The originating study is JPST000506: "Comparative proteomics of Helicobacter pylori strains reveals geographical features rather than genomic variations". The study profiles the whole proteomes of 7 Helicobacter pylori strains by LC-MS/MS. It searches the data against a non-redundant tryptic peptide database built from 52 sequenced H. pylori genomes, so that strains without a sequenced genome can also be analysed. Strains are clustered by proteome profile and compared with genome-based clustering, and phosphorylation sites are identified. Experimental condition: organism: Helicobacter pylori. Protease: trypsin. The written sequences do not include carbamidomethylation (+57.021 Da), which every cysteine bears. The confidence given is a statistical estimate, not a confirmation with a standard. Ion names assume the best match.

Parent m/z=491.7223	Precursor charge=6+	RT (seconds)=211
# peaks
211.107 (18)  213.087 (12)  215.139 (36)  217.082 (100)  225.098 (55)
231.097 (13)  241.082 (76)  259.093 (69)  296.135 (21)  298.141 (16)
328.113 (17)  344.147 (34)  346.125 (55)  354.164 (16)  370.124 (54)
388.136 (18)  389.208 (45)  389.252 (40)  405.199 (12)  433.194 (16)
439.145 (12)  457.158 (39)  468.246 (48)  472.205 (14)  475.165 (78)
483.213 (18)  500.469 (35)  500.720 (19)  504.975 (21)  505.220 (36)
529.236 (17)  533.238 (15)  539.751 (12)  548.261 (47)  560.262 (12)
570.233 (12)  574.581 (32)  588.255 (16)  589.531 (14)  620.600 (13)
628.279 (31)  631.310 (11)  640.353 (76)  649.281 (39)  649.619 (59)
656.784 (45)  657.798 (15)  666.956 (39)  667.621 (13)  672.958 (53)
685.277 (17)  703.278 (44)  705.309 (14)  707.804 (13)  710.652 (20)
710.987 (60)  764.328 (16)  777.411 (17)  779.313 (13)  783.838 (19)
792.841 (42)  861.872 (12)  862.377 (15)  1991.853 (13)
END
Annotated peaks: 475.165 SEEE internal | 640.353 y(7) | 649.619 y(20)³⁺ iso1 | 346.125 SEE internal | 370.124 EEE-H2O internal | 672.958 y(21)³⁺ | 389.208 y(8)²⁺ | 703.278 b(6) | 792.841 y(17)²⁺ | 389.252 y(4) | 649.281 y(20)³⁺ | 574.581 y(18)³⁺ | 296.135 ASH internal | 710.652 y(22)³⁺ | 783.838 y(17)-H2O²⁺ | 211.107 b(2)-H2O | 388.136 EEE internal | 777.411 y(8) | 328.113 SEE-H2O internal | 298.141 b(3)-H2O | 433.194 ASHH internal
Interpretation: EVSEEEILASHHSGGTGCCGAHGGHGGKK
How sure: 0.90
Calculated monoisotopic mass: 2944.2941 Da | Precursor mass error: -1.3 ppm | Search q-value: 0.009 | Organism: Helicobacter pylori | Order not fixed by the main ion series: E1-E6, S10-H11, S13-A21, G23-H25, G26-K29